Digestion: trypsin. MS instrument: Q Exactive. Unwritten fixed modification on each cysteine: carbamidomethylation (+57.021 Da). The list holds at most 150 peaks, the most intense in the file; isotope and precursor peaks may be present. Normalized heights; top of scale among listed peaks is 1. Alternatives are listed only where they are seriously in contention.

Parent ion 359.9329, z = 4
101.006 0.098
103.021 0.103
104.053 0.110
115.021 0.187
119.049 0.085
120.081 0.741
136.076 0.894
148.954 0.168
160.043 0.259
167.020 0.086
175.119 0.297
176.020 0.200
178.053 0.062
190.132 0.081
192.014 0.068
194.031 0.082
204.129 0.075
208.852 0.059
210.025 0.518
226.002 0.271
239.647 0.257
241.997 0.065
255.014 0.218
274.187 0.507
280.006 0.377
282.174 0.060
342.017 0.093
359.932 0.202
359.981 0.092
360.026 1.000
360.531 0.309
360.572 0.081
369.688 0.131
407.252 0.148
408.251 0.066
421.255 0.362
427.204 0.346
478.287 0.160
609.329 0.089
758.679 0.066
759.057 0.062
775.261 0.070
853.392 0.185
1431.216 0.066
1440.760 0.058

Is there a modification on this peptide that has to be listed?
No reportable modification.

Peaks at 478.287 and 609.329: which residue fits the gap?
Spacing 131.042 -> methionine (M), residue mass 131.040.

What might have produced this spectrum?
RLHAMEDYFVR
P(correct): 99%

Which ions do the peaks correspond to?
imm Y = 136.076 | imm F = 120.081 | y2 = 274.187 | y3 = 421.255 | b7²⁺ = 427.204 | y1 = 175.119 | b4²⁺ = 239.647 | p⁴⁺ = 359.932 | b7 = 853.392 | b4 = 478.287 | b3 = 407.252 | b6²⁺ = 369.688 | imm M = 104.053 | b5 = 609.329 | b3²⁺ = 204.129

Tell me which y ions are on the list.
y1, y2 and y3.

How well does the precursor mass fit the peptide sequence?
The calculated m/z equals 359.9330; accordingly, the error equals -0.4 ppm.

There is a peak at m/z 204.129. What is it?
m/z 204.129 represents b3²⁺, namely the first 3 residues (RLH), charge 2+.